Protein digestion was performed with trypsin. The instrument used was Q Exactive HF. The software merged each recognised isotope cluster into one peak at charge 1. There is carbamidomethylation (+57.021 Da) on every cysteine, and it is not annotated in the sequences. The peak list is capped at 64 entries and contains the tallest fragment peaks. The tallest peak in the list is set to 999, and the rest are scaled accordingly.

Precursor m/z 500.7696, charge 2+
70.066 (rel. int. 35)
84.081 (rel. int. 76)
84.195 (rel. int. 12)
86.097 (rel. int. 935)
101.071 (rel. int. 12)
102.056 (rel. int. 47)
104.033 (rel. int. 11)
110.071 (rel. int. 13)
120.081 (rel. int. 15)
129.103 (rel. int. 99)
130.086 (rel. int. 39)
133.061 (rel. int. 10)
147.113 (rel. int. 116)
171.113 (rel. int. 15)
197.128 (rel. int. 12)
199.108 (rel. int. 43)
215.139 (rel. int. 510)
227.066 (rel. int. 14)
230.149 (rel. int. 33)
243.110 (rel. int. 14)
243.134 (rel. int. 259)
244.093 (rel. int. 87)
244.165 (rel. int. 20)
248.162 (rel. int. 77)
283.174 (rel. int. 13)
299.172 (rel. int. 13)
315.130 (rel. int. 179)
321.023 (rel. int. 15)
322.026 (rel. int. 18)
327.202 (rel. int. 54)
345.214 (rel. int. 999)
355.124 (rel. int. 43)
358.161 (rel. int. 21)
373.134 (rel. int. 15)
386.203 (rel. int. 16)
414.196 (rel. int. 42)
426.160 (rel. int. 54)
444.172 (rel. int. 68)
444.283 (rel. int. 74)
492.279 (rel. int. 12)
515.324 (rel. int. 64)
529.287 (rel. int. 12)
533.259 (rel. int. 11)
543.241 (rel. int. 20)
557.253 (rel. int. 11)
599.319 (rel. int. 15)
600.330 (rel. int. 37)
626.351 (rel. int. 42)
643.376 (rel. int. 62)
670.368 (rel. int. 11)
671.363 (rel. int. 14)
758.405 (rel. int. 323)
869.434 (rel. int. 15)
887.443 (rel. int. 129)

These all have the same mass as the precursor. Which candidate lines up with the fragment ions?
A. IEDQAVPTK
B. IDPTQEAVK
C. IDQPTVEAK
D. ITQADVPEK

It is A, IEDQAVPTK.

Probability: 99%
Fragment ions:
147.113	y(1)
248.162	y(2)
345.214	y(3)
444.283	y(4)
515.324	y(5)
643.376	y(6)
758.405	y(7)
887.443	y(8)
243.134	b(2)
358.161	b(3)
557.253	b(5)
129.103	y(1)-H2O
130.086	y(1)-NH3
230.149	y(2)-H2O
327.202	y(3)-H2O
626.351	y(6)-NH3
869.434	y(8)-H2O
215.139	a(2)
171.113	internal-AV
197.128	internal-VP
199.108	internal-PT
244.093	internal-DQ
299.172	internal-QAV
315.130	internal-DQA
355.124	internal-EDQ-H2O
373.134	internal-EDQ
414.196	internal-DQAV
444.172	internal-EDQA
70.066	P immonium
84.081	K-NH3 immonium
86.097	L/I immonium
101.071	Q immonium
102.056	E immonium